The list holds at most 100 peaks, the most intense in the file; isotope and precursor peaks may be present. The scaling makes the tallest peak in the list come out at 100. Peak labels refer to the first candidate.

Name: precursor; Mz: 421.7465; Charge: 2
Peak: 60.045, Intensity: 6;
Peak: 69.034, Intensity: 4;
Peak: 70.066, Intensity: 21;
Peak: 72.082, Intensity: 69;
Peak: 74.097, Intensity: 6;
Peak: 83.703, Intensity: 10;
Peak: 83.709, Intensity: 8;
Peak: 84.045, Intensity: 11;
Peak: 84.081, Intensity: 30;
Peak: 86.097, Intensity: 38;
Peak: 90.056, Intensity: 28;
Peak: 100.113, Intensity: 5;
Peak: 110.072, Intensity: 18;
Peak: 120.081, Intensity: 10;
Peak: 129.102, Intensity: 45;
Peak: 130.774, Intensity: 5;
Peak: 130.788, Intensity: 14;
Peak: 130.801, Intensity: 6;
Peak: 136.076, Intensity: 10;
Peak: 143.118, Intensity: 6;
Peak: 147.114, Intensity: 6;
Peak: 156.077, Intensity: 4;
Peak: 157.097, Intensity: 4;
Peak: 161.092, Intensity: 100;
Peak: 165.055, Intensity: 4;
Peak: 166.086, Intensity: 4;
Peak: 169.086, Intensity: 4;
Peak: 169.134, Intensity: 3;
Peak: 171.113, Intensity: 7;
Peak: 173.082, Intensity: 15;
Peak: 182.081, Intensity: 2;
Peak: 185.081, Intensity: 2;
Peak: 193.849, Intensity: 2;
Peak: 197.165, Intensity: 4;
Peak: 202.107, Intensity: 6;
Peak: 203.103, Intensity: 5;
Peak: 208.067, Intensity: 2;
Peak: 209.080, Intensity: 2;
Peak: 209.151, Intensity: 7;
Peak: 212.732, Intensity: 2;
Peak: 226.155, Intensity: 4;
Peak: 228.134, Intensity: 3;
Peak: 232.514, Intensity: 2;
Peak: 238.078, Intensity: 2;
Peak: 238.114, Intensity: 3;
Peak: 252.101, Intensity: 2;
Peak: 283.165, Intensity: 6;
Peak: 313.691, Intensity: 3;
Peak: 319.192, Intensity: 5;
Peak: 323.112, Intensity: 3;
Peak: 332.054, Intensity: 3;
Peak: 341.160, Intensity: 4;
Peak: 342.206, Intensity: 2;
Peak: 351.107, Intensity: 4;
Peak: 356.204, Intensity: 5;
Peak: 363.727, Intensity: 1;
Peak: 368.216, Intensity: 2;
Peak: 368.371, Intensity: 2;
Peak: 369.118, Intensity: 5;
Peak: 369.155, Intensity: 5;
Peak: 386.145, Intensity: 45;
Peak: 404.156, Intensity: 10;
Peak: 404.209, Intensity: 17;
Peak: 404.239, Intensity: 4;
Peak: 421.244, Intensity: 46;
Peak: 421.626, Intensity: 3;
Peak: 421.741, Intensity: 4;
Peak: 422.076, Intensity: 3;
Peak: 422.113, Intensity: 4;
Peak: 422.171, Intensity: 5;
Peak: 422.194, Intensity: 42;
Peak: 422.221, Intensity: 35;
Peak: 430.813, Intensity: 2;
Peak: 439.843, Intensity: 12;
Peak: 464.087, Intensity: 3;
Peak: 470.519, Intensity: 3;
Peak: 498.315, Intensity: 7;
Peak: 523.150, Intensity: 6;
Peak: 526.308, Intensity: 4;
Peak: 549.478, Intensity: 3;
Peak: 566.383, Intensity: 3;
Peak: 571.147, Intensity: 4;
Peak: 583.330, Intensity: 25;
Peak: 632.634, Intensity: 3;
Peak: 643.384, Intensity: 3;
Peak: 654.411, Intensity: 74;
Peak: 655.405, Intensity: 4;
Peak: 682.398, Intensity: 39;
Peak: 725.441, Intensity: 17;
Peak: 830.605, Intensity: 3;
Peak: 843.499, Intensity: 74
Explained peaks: 90.056 [y1], 161.092 [y2], 643.384 [y7], 356.204 [b3], 526.308 [b5], 583.330 [b6], 682.398 [b7], 283.165 [b6-H2O^2+], 368.216 [b8-H2O^2+], 498.315 [a5], 228.134 [int GIG], 72.082 [imm V], 84.045 [imm Q-NH3], 86.097 [imm L/I]
Candidates:
#1 AQRGIGVAA, firm, 99%
Molecular formula: C35H63N13O11 | Calculated mass: 841.4770 Da | Mass error: +1.7 ppm | Bonds covered: 6 of 8 | Species: Homo sapiens | Observed mass: 841.478 Da

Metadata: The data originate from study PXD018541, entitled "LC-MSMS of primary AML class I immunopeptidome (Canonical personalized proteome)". Biological source: Homo sapiens. The sample: material: leukemic blasts; clinical group: acute myeloid leukemia; extract: MHC class I peptides. Measurement was carried out with no protease digestion. The mass spectrometer used for acquisition was Q Exactive HF.